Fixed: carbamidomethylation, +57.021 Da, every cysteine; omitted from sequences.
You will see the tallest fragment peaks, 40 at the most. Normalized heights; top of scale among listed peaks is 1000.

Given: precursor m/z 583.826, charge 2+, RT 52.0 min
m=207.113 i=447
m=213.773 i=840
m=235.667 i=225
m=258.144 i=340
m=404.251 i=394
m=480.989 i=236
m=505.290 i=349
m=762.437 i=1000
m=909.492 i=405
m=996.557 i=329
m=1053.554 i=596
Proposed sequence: LGSFGK[+72.0211]TLGSK, fairly high, 90%
Modified residues: lactylation on K6
Chemical formula: C52H87N13O17
Calculated monoisotopic mass: 1165.6343 Da
Matched intensity: 60%
Bonds covered: 5 of 10
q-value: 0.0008
Residues the ladder does not order: G2-S3, G5-K6, L8-K11
Assigned peaks: b3 at 258.144, y4 at 404.251, y5 at 505.290, y7 at 762.437, y8 at 909.492, y10 at 1053.554

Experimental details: Sample from Homo sapiens. The sample: strain: HepG2; material: cells; health: hepatoblastoma; genotype: wild type; extract: lysine lactylation peptide enrichment (pan anti-Kla). Protease: trypsin. The peptide ions were fragmented by HCD; the mass spectrometer was Q Exactive HF.